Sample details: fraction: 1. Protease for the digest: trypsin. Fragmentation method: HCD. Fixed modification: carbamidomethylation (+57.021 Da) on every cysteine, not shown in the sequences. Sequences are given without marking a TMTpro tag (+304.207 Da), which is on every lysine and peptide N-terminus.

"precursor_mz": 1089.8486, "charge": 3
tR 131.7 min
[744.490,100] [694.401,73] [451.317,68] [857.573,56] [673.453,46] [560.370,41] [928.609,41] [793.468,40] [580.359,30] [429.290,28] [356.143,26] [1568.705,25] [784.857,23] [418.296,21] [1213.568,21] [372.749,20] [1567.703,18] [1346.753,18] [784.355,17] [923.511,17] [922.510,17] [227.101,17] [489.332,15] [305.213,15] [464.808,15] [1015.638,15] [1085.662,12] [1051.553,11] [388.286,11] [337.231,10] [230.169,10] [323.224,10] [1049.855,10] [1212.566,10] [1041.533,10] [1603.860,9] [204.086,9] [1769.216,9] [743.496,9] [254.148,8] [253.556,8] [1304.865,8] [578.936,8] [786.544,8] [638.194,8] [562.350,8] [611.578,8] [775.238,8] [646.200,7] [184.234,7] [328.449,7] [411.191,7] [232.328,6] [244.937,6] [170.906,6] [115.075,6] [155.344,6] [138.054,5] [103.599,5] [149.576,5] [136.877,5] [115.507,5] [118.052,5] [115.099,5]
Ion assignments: 451.317: y1 +K | 580.359: y2 +E | 694.401: y3 +N | 793.468: y4 +V | 922.510: y5 +E | 1051.553: y6 +E | 418.296: b1 +L | 489.332: b2 +A | 560.370: b3 +A | 673.453: b4 +L | 744.490: b5 +A | 857.573: b6 +L | 928.609: b7 +A | 1015.638: b8 +S | 562.350: y2-H2O | 227.101: internal-PE | 356.143: internal-PEE | 305.213: cleaved tag | 923.511: y5 M+1
First choice: LAALALASS(ph)EN(deam)SSTPEECEEVNEK
Certainty: leaning
Other contenders: none close